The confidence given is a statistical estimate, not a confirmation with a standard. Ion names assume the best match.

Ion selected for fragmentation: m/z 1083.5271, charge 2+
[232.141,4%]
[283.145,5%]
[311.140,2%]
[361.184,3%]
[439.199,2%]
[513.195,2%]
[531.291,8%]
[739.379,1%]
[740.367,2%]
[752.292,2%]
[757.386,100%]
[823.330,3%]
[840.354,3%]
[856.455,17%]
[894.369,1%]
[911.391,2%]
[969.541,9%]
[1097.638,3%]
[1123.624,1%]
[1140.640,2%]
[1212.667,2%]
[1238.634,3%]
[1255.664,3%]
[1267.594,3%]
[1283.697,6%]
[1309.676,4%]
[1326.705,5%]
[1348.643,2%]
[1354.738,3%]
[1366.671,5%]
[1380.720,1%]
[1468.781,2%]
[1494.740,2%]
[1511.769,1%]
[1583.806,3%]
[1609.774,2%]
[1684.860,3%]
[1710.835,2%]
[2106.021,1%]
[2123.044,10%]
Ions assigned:
232.141: y_2 +GR
361.184: y_3 +E
531.291: y_5 +GI
757.386: y_7 +PE
856.455: y_8 +V
969.541: y_9 +L
1140.640: y_10 +K(carb)
1255.664: y_11 +D
1326.705: y_12 +A
311.140: b_2 +YF
439.199: b_3 +Q
840.354: b_7
911.391: b_8 +A
739.379: y_7-18
1123.624: y_10-17
1238.634: y_11-17
1309.676: y_12-17
1380.720: y_13-17
1609.774: y_15-17
1710.835: y_16-17
752.292: b_6-17
823.330: b_7-17
894.369: b_8-17
283.145: a_2
Match: YFQTDNAADK(carb)LVPEGIEGR
Confidence: fairly confident
Calculated mass: 2165.0389 Da | Error: +0.3 ppm | Intensity explained: 79% | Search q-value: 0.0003 | Species: Enterobacter cloacae | Observed mass: 2165.040 Da

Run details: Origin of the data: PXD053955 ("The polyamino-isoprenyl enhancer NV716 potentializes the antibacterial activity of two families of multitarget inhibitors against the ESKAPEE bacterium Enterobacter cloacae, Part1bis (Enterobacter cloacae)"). The material is from Enterobacter cloacae. The sample: strain: ATCC 23355; material: cell lysate; extract: streptavidin enrichment of click-labelled proteins. Enzyme used for proteolysis: trypsin. The instrument was Q Exactive Plus. Peaks come from MaxQuant's processed lists, in which most multiply charged fragments are given as 1+.